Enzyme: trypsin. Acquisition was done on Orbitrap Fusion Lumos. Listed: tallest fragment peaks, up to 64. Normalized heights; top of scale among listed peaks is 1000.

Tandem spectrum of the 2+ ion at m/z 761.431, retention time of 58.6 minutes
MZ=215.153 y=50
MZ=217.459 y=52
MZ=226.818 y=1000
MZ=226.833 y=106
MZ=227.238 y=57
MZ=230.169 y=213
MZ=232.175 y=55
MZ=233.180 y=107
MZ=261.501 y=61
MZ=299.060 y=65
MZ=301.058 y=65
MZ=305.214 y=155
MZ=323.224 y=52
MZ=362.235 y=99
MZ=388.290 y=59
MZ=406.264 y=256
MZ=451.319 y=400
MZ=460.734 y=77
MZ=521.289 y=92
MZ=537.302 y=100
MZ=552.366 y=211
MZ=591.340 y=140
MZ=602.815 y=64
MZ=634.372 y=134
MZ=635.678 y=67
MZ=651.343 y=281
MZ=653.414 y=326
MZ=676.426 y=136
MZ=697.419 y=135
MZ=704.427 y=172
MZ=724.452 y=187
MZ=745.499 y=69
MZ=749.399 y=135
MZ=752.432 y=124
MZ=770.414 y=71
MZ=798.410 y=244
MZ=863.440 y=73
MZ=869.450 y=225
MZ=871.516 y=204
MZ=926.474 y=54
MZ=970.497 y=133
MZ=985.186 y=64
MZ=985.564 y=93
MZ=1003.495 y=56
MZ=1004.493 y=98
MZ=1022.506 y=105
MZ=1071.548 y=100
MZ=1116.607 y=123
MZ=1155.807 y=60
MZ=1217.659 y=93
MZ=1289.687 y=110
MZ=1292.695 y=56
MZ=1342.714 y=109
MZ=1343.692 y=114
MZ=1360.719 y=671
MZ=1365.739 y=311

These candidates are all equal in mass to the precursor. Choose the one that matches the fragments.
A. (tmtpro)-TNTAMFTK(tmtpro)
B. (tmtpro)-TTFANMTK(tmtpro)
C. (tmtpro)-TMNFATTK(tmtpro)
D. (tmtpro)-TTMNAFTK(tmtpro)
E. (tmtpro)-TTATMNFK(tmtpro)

Candidate C, (tmtpro)-TMNFATTK(tmtpro).

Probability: 0.99
Ions assigned:
y1	451.319
y2	552.366
y3	653.414
y4	724.452
y5	871.516
y6	985.564
y7	1116.607
b1	406.264
b2	537.302
b3	651.343
b4	798.410
b5	869.450
b6	970.497
b7	1071.548
a4	770.414
precursor-H2O(2+)	752.432
cleaved tag	305.214